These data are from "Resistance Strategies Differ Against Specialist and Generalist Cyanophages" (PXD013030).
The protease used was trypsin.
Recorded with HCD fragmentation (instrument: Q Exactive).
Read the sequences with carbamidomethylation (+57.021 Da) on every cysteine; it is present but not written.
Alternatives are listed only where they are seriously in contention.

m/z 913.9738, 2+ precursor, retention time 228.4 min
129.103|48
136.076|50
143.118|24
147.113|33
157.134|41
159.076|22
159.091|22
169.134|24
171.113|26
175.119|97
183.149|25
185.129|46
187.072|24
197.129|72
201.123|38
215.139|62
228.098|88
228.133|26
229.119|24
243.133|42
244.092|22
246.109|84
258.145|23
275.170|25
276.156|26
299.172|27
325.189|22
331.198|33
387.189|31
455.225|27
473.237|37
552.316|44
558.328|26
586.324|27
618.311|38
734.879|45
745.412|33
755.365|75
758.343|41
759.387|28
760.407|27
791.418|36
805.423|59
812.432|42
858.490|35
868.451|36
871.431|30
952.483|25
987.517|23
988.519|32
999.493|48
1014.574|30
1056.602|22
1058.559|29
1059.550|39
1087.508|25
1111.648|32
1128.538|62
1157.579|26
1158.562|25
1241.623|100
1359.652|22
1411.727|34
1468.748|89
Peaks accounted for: 147.113 y(1) | 276.156 y(2) | 618.311 y(5) | 755.365 y(6) | 868.451 y(7) | 999.493 y(8) | 1128.538 y(9) | 1241.623 y(10) | 1411.727 y(12) | 1468.748 y(13) | 734.879 y(13)++ | 791.418 y(14)++ | 246.109 b(3) | 473.237 b(6) | 586.324 b(7) | 129.103 y(1)-H2O | 258.145 y(2)-H2O | 387.189 y(3)-H2O | 228.098 b(3)-H2O | 455.225 b(6)-H2O | 558.328 a(7) | 228.133 int IGG | 299.172 int AIGG
Top candidate: SSAIGGILEMIHNVEEK - 0.99
Chemical formula: C78H131N21O27S
Calculated monoisotopic mass: 1825.9244 Da
Precursor mass error: +4.7 ppm
Matched intensity: 43%
Backbone bonds with an ion: 12 of 16
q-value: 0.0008
Observed mass: 1825.933 Da
Order not fixed by the main ion series: S1-A3, N13-E15